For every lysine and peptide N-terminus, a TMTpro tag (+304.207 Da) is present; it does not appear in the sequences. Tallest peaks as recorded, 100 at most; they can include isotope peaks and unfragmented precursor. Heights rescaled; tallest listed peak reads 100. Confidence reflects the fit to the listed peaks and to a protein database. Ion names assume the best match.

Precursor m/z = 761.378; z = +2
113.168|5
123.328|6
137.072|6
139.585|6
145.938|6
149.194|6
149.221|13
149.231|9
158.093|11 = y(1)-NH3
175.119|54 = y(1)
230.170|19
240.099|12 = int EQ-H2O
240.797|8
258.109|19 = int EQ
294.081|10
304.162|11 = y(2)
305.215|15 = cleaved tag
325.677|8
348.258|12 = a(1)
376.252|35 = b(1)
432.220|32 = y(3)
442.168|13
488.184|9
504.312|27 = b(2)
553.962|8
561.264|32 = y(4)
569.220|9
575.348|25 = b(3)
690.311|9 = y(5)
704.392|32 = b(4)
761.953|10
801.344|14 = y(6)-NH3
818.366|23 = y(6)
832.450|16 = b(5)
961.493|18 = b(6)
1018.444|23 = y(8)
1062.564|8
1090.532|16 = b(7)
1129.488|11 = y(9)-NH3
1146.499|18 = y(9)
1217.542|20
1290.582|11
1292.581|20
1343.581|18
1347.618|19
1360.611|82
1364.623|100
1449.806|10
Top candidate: AQAEQEEQER
Assignment confidence: almost certain, 99%
Other possibilities: none
PTMs: only the fixed ones; Formula: C55[13C]7H101N17[15N]2O25; Share of listed intensity explained: 51%; Bonds covered: 9 of 9; Protein: MAP7 domain-containing protein 1 (Map7d1, A2AJI0); Neutral mass: 1520.741 Da

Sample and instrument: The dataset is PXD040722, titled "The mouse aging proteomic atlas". The sample was obtained from Mus musculus. Sample conditions: strain: C57BL/6J; genotype: wild type; mixed in run: ages 6, 15, 24 and 30 months. Protein cleavage by trypsin. Instrument of acquisition: Orbitrap Fusion Lumos.